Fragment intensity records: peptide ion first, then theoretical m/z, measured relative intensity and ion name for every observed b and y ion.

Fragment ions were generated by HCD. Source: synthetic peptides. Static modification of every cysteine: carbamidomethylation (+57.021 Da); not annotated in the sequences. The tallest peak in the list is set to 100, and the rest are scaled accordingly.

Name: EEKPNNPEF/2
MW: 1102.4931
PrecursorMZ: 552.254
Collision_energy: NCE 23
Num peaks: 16
166.086 67 y1
259.092 11 b2
295.129 4 y2
356.667 2 b6(2+)
387.187 3 b3
392.182 100 y3
405.193 7 b7(2+)
469.714 38 b8(2+)
506.225 7 y4
598.283 3 b5
712.326 48 b6
717.320 15 y6
809.379 4 b7
845.415 20 y7
938.421 34 b8
974.458 1 y8

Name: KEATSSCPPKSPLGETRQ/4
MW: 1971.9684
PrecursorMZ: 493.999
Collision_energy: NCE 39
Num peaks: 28
147.076 12 y1
303.178 4 y2
329.182 5 b3
382.666 1 b7(2+)
400.717 2 y7(2+)
403.891 1 y11(3+)
404.225 50 y3
430.230 6 b4
431.192 1 b8(2+)
479.719 1 b9(2+)
508.280 3 y9(2+)
515.256 4 y14(3+)
517.262 10 b5
533.268 13 y4
543.766 3 b10(2+)
556.807 8 y10(2+)
587.282 35 b11(2+)
590.289 100 y5
604.294 15 b6
605.333 27 y11(2+)
635.808 2 b12(2+)
703.373 7 y6
764.324 17 b7
800.426 16 y7
861.377 2 b8
887.458 14 y8
1015.553 3 y9
1112.606 4 y10

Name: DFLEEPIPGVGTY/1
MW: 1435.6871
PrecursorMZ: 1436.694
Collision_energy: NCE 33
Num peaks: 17
182.081 1 y1
263.103 8 b2
283.129 1 y2
340.150 1 y3
376.187 7 b3
439.219 2 y4
496.240 2 y5
505.229 6 b4
593.293 100 y6
634.272 5 b5
706.377 1 y7
731.325 4 b6
803.430 4 y8
844.409 2 b7
932.472 1 y9
998.483 1 b9
1097.551 1 b10

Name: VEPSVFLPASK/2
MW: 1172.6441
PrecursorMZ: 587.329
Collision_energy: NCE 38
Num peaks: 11
147.113 5 y1
229.118 14 b2
234.145 17 y2
305.182 4 y3
402.235 100 y4
473.274 9 y9(2+)
515.319 16 y5
662.387 23 y6
761.456 15 y7
848.488 26 y8
945.540 9 y9

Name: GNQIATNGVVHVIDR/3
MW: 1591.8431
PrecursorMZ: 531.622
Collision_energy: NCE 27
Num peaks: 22
172.072 10 b2
175.119 11 y1
290.146 1 y2
300.130 24 b3
320.182 3 y5(2+)
369.716 3 y6(2+)
403.230 5 y3
413.214 7 b4
419.251 1 y7(2+)
447.761 9 y8(2+)
484.251 2 b5
502.298 4 y4
504.783 15 y9(2+)
555.307 34 y10(2+)
590.825 100 y11(2+)
639.357 11 y5
647.367 35 y12(2+)
652.359 1 b13(2+)
711.397 6 y13(2+)
738.426 9 y6
894.516 3 y8
1008.559 1 y9

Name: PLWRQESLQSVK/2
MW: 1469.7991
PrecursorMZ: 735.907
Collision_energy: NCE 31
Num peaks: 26
147.113 83 y1
211.144 22 b2
246.181 44 y2
333.213 61 y3
397.223 4 b3
449.233 26 b7(2+)
461.272 24 y4
505.775 14 b8(2+)
553.325 17 b4
569.804 77 b9(2+)
574.356 4 y5
613.320 71 b10(2+)
630.838 12 y10(2+)
661.388 24 y6
662.854 5 b11(2+)
681.383 6 b5
687.380 15 y11(2+)
790.430 6 y7
810.426 38 b6
897.458 41 b7
918.489 5 y8
1010.542 100 b8
1138.600 80 b9
1225.632 64 b10
1260.670 15 y10
1324.701 46 b11

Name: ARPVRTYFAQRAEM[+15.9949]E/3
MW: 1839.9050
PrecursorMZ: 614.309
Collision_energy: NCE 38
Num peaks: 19
148.060 64 y1
228.146 100 b2
290.688 50 b5(2+)
295.096 23 y2
325.198 3 b3
341.211 12 b6(2+)
422.743 13 b7(2+)
424.267 22 b4
496.277 29 b8(2+)
531.796 50 b9(2+)
595.825 46 b10(2+)
709.394 3 b12(2+)
758.864 4 y12(2+)
773.916 4 b13(2+)
779.335 6 y6
807.391 51 y13(2+)
850.372 16 y7
997.441 7 y8
1261.552 2 y10

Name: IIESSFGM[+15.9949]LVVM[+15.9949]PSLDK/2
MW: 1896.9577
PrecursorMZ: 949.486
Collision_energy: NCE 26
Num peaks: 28
147.113 8 y1
227.175 31 b2
262.140 13 y2
356.218 18 b3
375.224 7 y3
443.250 8 b4
462.256 3 y4
530.282 3 b5
559.309 100 y5
677.350 7 b6
706.344 54 y6
734.372 2 b7
771.881 7 y14(2+)
805.412 51 y7
836.402 13 y15(2+)
881.407 9 b8
904.481 34 y8
994.491 12 b9
1017.565 22 y9
1093.560 17 b10
1164.600 9 y10
1192.628 11 b11
1221.622 48 y11
1339.664 10 b12
1368.690 25 y12
1455.722 17 y13
1542.754 12 y14
1671.797 13 y15

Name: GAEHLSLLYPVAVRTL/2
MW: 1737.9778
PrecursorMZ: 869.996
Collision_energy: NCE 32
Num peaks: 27
129.066 1 b2
233.150 1 y2
389.251 6 y3
395.167 52 b4
488.319 5 y4
508.251 54 b5
559.356 9 y5
595.283 25 b6
658.425 3 y6
708.367 24 b7
741.446 13 y13(2+)
753.925 2 b14(2+)
755.477 75 y7
804.449 3 b15(2+)
805.967 1 y14(2+)
821.452 29 b8
918.541 68 y8
984.515 16 b9
1031.625 53 y9
1081.568 1 b10
1144.709 29 y10
1180.636 1 b11
1231.741 100 y11
1251.673 1 b12
1344.825 37 y12
1350.742 1 b13
1481.884 2 y13